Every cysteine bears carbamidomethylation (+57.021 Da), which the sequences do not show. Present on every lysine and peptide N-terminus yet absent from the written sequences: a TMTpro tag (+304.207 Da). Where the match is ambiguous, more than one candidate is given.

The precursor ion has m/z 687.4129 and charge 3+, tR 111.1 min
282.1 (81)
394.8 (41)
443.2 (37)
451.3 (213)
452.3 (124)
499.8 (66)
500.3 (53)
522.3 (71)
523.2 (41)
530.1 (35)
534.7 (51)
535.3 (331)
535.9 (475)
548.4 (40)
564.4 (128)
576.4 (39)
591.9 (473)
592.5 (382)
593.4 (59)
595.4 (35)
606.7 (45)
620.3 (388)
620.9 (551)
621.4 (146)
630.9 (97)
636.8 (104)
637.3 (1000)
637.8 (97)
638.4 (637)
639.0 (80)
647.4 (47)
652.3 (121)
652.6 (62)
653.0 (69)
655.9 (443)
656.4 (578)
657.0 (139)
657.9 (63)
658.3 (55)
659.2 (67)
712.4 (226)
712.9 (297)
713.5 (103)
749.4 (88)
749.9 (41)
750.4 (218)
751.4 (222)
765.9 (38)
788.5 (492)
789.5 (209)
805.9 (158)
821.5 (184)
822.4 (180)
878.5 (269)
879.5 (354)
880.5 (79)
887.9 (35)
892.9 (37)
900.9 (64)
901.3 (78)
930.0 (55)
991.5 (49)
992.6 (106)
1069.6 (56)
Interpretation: EAALVPLAIGAIPFFAR (confidence 0.90)
Mods: only the fixed ones | Chemical formula: C93[13C]7H159N21[15N]2O23 | Calculated monoisotopic mass: 2059.2155 Da | Precursor error: +0.7 ppm | Bond coverage: 7 of 16 | From protein: Methionine ABC transporter permease protein (KY5_1345c, A0A291Q4B9) | Observed mass: 2059.217 Da | Stretches of unproven order: E1-A3, L4-V5, P6-A8, P13-R17
Identified fragments: 522.3 y4-18, 535.3 b8(2+), 548.4 a3, 576.4 b3, 591.9 b9(2+), 620.9 b10(2+), 636.8 y12(2+), 637.3 y5, 656.4 b11(2+), 712.9 b12(2+), 750.4 y6, 788.5 b5, 789.5 b5 13C, 821.5 y7, 878.5 y8, 991.5 y9, 1069.6 b8

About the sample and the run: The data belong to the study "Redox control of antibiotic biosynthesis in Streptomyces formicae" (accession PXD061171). Species sampled: Streptomyces formicae. Sample conditions: material: whole-cell biomass; medium: SFM agar; time: 5 days growth. Proteins were subjected to digestion with trypsin. Setup: Orbitrap Eclipse, CID. MS2 resolution: low (0.5 m/z tolerance).